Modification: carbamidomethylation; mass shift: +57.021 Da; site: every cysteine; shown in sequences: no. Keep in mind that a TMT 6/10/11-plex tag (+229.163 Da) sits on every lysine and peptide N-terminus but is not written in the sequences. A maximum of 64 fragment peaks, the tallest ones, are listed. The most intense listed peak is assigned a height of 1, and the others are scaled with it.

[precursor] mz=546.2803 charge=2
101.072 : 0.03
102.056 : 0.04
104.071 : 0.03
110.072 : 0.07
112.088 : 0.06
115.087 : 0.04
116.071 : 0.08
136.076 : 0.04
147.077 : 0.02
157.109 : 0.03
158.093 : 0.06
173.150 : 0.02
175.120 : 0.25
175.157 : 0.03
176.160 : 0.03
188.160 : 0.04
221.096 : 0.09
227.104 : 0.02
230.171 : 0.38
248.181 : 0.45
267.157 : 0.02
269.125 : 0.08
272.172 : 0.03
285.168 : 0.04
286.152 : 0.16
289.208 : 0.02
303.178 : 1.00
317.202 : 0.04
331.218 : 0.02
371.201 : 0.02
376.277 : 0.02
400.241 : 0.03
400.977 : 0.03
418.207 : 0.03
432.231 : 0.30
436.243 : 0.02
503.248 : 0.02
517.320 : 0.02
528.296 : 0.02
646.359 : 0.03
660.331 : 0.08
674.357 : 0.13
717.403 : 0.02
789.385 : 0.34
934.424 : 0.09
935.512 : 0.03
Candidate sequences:
  SDLEDQR	95%
Modified residues: only the fixed ones | Elemental formula: C41[13C]4H75N12[15N]O18 | Theoretical neutral mass: 1090.5458 Da | Intensity explained: 68% | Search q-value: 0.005 | From protein: Ras-related protein Rab-27A (Rab27a, Q9ERI2) | Precursor neutral mass: 1090.546 Da | Order not shown by the fragments: L3-E4
Peak labels: imm Q at 101.072 | imm E at 102.056 | imm R-17 at 112.088 | y1-18 at 157.109 | y1-17 at 158.093 | y1 at 175.120 | cleaved tag at 230.171 | y2-18 at 285.168 | y2-17 at 286.152 | a1 at 289.208 | y2 at 303.178 | b1 at 317.202 | y3 at 418.207 | b2 at 432.231 | a3 at 517.320 | a4 at 646.359 | y5 at 660.331 | b4 at 674.357 | b5 at 789.385

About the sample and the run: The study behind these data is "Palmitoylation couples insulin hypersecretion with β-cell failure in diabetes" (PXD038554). The sample comes from Mus musculus. Sample conditions: material: pancreatic islets; extract: acyl-RAC palmitoylated protein enrichment. Enzymatic digestion was performed using trypsin. Spectra from Q Exactive HF.